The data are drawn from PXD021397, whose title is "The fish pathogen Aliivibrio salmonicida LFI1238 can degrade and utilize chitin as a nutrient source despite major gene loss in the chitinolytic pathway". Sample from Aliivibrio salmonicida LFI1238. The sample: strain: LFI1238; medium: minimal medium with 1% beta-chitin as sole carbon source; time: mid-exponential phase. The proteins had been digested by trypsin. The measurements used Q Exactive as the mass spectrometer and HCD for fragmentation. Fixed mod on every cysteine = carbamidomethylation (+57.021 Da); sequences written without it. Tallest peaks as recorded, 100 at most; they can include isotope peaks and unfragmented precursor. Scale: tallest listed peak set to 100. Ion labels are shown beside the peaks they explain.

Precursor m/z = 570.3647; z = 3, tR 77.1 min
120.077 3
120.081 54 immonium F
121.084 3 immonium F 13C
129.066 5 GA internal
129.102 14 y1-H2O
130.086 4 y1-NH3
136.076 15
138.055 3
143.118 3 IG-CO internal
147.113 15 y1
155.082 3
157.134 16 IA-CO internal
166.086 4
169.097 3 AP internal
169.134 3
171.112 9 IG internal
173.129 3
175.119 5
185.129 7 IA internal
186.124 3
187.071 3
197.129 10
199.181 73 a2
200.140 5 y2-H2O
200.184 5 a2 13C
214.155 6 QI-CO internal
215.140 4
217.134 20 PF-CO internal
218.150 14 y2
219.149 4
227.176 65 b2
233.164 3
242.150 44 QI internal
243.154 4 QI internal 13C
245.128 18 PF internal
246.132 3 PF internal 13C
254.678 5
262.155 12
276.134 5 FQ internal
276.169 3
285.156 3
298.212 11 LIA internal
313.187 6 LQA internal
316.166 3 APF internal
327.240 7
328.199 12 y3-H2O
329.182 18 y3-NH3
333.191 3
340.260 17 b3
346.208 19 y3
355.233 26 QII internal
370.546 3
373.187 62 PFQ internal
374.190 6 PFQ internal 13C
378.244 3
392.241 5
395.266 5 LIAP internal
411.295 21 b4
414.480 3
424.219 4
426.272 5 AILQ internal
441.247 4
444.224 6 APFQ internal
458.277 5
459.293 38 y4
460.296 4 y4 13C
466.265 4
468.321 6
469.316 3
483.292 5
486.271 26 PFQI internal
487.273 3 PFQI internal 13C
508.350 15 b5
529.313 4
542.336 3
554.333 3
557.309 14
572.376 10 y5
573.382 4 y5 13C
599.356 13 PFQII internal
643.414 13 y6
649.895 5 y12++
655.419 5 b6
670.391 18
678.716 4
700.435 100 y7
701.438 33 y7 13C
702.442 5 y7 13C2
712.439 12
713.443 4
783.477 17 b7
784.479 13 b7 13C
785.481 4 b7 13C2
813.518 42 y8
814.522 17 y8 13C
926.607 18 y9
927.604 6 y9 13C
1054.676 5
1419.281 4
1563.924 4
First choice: LLIAPFQIIGAILQAK - high
Modified residues: none; Elemental formula: C83H141N19O19; Precursor error: +4.2 ppm; Bond coverage: 14 of 15; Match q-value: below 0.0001; From protein: UDP-N-acetylglucosamine--N-acetylmuramyl-(pentapeptide) pyrophosphoryl-undecaprenol N-acetylglucosamine transferase (murG, B6ELH5); Residues: 73-88; Residues the ladder does not order: none